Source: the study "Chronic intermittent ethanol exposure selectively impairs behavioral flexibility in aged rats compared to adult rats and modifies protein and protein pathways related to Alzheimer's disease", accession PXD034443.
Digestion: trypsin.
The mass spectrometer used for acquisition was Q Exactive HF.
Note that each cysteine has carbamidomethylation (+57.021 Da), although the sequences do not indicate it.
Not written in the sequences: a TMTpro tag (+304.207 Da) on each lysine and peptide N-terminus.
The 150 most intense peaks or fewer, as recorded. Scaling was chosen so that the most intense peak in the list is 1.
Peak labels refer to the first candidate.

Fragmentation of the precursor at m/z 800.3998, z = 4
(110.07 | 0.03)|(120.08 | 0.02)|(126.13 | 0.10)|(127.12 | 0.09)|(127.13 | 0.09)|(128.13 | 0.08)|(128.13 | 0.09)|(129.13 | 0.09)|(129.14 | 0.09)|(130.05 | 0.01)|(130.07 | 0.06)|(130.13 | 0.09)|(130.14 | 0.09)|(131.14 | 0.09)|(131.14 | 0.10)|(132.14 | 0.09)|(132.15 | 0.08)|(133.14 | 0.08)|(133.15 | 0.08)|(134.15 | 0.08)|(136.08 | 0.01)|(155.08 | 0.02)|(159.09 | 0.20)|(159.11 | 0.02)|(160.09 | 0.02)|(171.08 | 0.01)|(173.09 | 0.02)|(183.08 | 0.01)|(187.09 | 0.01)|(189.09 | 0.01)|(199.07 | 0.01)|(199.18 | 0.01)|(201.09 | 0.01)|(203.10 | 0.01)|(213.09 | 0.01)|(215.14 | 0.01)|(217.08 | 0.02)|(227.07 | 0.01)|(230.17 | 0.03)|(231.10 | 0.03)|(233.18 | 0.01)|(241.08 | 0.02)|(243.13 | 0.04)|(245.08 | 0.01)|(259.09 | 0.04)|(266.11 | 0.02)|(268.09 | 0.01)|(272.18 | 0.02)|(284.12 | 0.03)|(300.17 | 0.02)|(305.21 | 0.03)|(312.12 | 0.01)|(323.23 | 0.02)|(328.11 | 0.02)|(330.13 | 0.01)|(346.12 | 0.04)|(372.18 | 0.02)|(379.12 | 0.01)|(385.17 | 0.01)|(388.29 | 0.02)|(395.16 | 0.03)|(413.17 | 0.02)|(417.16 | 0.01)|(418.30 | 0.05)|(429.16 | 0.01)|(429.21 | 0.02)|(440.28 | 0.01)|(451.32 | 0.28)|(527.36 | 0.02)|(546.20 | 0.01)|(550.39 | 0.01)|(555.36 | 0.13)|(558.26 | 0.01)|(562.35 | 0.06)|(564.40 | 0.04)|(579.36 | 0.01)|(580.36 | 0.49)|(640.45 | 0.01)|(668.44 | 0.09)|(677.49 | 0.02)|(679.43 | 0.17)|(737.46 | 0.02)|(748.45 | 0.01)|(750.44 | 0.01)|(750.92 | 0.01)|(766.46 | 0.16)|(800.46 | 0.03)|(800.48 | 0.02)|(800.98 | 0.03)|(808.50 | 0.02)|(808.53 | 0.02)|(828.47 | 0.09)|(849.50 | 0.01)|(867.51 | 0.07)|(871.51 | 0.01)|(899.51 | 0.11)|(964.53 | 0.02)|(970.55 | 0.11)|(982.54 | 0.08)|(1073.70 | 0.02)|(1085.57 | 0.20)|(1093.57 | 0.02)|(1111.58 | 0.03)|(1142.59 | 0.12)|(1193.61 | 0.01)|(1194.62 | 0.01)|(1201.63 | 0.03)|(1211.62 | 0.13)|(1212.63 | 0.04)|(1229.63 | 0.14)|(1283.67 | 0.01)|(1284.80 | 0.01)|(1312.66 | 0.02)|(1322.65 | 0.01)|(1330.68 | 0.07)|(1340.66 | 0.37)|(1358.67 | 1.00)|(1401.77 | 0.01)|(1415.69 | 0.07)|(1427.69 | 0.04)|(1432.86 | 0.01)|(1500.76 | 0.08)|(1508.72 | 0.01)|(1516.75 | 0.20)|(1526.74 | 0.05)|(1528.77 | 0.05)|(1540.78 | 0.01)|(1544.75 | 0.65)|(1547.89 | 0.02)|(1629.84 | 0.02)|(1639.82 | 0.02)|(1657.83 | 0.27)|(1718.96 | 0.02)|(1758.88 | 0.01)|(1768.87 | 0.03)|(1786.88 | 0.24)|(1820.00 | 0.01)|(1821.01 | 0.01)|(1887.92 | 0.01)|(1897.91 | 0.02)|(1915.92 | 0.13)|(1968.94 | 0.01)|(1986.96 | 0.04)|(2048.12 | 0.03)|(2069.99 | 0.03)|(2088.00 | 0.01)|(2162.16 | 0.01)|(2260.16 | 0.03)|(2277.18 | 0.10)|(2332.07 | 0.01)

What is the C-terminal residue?
Lysine, symbol K.

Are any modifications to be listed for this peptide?
No, none.

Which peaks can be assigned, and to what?
1358.67,b10
1544.75,b11
580.36,y2
1340.66,b10-H2O
451.32,y1
1657.83,b12
1786.88,b13
1516.75,a11
1085.57,b7
159.09,imm. W
679.43,y3
766.46,y4
1229.63,b9
555.36,b2
1211.62,b9-H2O
1915.92,b14
1142.59,b8
970.55,b6
899.51,b5
131.14,reporter
126.13,reporter
127.13,reporter
130.14,reporter
131.14,reporter
130.13,reporter
668.44,b3
127.12,reporter
828.47,b4
128.13,reporter
129.13,reporter
132.14,reporter
129.14,reporter
133.14,reporter
982.54,y6
132.15,reporter
128.13,reporter
134.15,reporter
133.15,reporter
867.51,y5
1330.68,a10
562.35,y2-H2O
1526.74,b11-H2O
418.30,b1
243.13,internal LE
259.09,internal EE
1986.96,b15
346.12,internal TED
1212.63,b9-H2O M+1
1201.63,a9
1111.58,y7
231.10,internal TE
2069.99,b16-H2O
305.21,whole tag
1768.87,b13-H2O
110.07,imm. H
1639.82,b12-H2O
1629.84,a12
964.53,y6-H2O
160.09,imm. W M+1
372.18,internal LEE
241.08,internal EE-H2O
1897.91,b14-H2O
328.11,internal TED-H2O
173.09,internal AT
217.08,internal SE
155.08,internal AT-H2O
429.21,internal EWL
800.48,a4
300.17,internal WL
272.18,internal WL-CO
527.36,a2
1093.57,y7-H2O
640.45,a3
183.08,internal EA-H2O
203.10,internal TE-CO
1758.88,a13
2088.00,b16
330.13,internal EEA
748.45,y4-H2O
213.09,internal TE-H2O
215.14,internal LE-CO
171.08,internal TS-H2O
417.16,internal ATED
199.07,internal SE-H2O
312.12,internal EEA-H2O
1194.62,y8-H2O
227.07,internal ED-H2O
849.50,y5-H2O
558.26,internal EWLE
1968.94,b15-H2O
245.08,internal ED
871.51,a5
189.09,internal TS
1283.67,y9
1887.92,a14
2332.07,b18
201.09,internal EA

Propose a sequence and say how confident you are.
LHICAADGSEWLEEATEDTSVEK - high, 99%